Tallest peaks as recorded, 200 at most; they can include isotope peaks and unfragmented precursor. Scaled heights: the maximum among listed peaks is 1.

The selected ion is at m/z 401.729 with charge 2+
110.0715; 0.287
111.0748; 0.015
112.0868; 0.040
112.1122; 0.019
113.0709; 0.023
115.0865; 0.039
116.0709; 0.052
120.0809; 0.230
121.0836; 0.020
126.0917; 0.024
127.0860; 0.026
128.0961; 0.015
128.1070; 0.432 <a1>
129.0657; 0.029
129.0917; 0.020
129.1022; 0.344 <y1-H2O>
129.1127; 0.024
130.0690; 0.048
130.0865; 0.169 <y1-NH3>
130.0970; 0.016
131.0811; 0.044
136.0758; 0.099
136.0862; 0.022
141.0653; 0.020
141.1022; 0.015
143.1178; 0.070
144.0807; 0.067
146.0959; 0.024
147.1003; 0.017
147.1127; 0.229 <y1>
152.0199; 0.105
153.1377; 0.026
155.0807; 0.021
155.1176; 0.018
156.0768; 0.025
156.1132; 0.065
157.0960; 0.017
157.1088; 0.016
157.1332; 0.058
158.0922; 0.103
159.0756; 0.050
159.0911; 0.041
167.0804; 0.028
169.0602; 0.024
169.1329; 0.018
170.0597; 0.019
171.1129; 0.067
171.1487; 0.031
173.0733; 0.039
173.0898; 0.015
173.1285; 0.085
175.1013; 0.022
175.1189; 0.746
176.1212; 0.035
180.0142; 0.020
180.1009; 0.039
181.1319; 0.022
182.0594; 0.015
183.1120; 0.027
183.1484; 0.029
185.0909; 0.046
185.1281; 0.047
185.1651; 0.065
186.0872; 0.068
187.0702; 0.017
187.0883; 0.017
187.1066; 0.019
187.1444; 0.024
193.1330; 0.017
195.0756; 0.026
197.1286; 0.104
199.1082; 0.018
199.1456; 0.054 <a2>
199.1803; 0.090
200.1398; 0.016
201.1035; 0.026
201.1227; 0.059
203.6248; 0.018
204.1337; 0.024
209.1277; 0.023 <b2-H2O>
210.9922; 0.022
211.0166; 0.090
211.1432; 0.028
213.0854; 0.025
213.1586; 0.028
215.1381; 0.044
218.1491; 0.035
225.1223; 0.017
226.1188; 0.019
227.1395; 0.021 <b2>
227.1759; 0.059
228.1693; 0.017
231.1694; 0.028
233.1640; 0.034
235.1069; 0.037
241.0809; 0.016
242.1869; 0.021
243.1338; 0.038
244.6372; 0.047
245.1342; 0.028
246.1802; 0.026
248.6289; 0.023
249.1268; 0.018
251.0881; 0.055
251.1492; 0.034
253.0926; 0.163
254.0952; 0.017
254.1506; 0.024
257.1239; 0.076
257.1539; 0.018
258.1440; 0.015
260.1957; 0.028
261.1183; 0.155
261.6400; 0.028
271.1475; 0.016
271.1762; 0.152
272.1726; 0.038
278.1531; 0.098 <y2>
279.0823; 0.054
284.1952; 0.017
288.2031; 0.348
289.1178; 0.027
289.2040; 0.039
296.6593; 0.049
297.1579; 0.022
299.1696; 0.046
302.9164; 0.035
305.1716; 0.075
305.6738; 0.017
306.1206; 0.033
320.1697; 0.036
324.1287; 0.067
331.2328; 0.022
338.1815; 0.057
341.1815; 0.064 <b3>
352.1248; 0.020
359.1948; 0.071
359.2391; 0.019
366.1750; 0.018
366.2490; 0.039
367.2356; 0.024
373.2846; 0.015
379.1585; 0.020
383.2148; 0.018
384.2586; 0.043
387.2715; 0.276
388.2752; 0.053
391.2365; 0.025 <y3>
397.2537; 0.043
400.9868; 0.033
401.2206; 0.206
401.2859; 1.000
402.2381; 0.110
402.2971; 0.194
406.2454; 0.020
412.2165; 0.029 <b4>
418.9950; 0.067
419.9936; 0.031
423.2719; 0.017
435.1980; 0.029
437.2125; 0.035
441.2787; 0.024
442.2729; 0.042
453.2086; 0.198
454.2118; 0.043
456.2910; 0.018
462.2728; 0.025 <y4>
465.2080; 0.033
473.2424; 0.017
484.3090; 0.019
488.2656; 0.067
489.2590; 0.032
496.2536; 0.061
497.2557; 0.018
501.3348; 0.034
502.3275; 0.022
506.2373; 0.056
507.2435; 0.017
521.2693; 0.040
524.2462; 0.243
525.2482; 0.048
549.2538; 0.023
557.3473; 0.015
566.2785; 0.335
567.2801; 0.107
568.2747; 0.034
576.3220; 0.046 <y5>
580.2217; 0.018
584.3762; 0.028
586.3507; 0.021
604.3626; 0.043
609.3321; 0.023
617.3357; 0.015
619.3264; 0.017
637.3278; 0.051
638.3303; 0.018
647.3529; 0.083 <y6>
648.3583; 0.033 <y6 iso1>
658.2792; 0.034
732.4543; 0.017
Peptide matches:
1) [+42.0106]-IANAIMK (prob. 40%)
2) something else (prob. 60%)

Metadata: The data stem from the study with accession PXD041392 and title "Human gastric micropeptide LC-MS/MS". Organism of origin: Homo sapiens. Sample details: extract: 3-10 kDa ultrafiltration fraction. Protein cleavage by trypsin. Setup: Orbitrap Fusion Lumos, HCD.